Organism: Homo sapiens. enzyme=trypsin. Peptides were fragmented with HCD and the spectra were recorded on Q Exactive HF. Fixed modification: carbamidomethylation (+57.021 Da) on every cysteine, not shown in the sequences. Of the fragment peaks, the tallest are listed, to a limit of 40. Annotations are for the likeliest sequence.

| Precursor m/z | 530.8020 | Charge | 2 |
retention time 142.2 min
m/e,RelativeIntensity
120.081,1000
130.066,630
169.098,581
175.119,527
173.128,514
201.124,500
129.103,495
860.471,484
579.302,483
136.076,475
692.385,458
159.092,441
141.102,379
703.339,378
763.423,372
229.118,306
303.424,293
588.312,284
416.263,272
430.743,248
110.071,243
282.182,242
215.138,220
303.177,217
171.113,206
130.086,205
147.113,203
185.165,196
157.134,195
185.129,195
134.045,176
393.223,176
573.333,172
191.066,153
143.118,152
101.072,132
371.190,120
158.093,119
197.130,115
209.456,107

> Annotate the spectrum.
{"y1": 175.12, "y3": 393.22, "y4": 579.30, "y5": 692.39, "y6": 763.42, "y7": 860.47, "y7 2+": 430.74, "b2": 201.12, "y1-NH3": 158.09, "a2": 173.13, "int(PA-CO)": 141.10, "int(AL-CO)": 157.13, "int(PA)": 169.10, "int(AL)": 185.13, "int(PAL)": 282.18, "Imm-F": 120.08, "Imm-W": 159.09}

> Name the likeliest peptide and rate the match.
LSPALWFAR (confidence 99%)

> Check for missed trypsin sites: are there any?
It has none.

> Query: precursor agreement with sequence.
Computed m/z 530.8006, giving +2.7 ppm error.